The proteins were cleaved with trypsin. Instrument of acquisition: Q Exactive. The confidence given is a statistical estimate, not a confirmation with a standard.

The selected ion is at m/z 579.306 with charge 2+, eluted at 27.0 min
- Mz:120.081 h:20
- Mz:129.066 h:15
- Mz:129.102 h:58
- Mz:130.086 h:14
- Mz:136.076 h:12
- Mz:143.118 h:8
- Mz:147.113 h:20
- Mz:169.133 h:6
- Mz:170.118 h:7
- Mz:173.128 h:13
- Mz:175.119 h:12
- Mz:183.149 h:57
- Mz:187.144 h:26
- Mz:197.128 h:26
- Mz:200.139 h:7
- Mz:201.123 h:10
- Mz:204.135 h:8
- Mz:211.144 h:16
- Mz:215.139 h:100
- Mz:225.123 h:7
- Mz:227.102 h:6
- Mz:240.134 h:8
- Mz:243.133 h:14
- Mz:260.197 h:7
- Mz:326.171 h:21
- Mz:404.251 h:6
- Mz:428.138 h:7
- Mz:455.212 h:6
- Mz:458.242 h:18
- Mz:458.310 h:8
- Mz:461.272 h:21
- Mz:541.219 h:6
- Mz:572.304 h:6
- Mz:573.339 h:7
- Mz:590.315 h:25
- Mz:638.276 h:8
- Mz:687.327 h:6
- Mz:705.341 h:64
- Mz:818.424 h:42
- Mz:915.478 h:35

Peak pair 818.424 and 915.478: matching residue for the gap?
Delta = 97.054; match: proline (P) (residue mass 97.053).

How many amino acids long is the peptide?
The peptide has 11 residues.

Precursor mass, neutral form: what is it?
Result 1156.597 Da; calc: (m/z − 1.00728) × 2.

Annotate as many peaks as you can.
147.113: y1 | 260.197: y2 | 404.251: y4 | 461.272: y5 | 590.315: y6 | 705.341: y7 | 818.424: y8 | 915.478: y9 | 458.242: y9^2 | 243.133: b2 | 129.102: y1-H2O | 130.086: y1-NH3 | 572.304: y6-H2O | 687.327: y7-H2O | 225.123: b2-H2O | 215.139: a2 | 173.128: internal SI-CO | 183.149: internal IP-CO | 201.123: internal SI | 211.144: internal IP | 326.171: internal PLD | 455.212: internal PLDE

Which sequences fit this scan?
EIPLDEGGSIK
Est. probability: 99%